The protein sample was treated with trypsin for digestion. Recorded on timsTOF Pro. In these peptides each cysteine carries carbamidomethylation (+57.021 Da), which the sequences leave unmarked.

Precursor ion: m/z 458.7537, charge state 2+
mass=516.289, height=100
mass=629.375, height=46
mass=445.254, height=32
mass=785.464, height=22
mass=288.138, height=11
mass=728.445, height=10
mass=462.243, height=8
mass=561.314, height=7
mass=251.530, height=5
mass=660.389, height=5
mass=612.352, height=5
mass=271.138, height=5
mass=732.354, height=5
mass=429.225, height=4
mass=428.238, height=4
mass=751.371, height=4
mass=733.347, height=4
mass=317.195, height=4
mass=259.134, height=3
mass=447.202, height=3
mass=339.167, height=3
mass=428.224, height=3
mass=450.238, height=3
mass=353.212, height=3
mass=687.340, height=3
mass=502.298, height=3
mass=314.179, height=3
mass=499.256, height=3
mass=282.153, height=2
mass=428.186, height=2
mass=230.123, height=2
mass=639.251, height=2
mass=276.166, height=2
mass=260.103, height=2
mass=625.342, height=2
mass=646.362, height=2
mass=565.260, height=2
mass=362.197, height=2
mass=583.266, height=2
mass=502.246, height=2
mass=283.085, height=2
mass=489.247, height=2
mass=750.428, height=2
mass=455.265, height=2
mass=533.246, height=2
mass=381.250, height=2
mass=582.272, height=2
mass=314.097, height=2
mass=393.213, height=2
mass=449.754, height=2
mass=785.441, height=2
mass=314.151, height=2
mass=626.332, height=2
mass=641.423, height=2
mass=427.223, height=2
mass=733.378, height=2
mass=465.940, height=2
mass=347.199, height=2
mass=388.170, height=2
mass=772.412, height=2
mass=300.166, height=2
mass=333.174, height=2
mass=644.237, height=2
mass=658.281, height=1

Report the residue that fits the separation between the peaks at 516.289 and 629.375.
The gap amounts to 113.086; the matching residue is leucine or isoleucine (L/I) at residue mass 113.084.

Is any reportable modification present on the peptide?
Modifications to report: none.

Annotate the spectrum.
317.195 → y3 +AAR
445.254 → y5 +GA
516.289 → y6 +A
629.375 → y7 +I
728.445 → y8 +V
785.464 → y9 +G
288.138 → b3 +MGV
300.166 → y3-NH3
428.224 → y5-NH3
612.352 → y7-NH3
449.754 → parent-H2O 2+
450.238 → parent-NH3 2+

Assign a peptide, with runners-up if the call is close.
{"MGVIAGAAAR": "firm, 99%"}

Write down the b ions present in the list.
b3.